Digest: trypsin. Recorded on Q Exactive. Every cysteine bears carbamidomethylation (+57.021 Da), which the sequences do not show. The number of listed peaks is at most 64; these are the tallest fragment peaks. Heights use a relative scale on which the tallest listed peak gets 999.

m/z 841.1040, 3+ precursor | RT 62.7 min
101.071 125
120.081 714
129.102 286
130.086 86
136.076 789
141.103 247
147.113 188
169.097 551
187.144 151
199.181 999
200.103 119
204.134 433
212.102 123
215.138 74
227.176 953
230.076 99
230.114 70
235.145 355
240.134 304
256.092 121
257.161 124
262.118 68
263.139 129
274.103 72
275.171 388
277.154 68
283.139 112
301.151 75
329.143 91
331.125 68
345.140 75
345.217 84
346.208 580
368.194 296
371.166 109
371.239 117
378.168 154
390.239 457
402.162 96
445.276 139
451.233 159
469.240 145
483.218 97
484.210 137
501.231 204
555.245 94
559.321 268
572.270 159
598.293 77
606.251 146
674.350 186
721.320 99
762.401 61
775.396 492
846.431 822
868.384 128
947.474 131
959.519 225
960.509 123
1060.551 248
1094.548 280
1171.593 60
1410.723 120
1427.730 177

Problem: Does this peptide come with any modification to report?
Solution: The answer is no.

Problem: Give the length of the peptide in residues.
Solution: Length: 25 residues.

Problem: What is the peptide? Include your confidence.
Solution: IIYVDSAANFPAAQTLATDNVAAGK [very high, 99%]

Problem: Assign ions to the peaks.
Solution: a2 (199.181); b2 (227.176); y9 (846.431); Y immonium (136.076); F immonium (120.081); y4 (346.208); internal-PA (169.097); y8 (775.396); b3 (390.239); y2 (204.134); y3 (275.171); internal-YV-CO (235.145); internal-PAA (240.134); internal-PAAQ (368.194); y1-H2O (129.102); b10 (1094.548); y6 (559.321); y11 (1060.551); internal-PA-CO (141.103); y10 (959.519); y1 (147.113); y7 (674.350); internal-YVD (378.168); internal-TL-CO (187.144); internal-PAAQT (469.240); y5 (445.276); b9 (947.474); internal-YV (263.139); Q immonium (101.071); y3-H2O (257.161); internal-QT-H2O (212.102); internal-DSA-H2O (256.092); y15-NH3 (1410.723); internal-AQ (200.103); internal-AQT-H2O (283.139); internal-DN (230.076); internal-ATDN (402.162); internal-DNV (329.143); y1-NH3 (130.086); internal-AQT (301.151); internal-DSAA (345.140); internal-TL (215.138); internal-DSA (274.103); internal-QT (230.114); internal-TDN (331.125); internal-NF (262.118); internal-IY (277.154); b7 (762.401); y12-NH3 (1171.593)

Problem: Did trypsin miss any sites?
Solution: Missed cleavages: none.

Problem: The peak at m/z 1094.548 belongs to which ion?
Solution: The peak at m/z 1094.548 is assigned to b10, which represents the first 10 residues (IIYVDSAANF), charge 1+.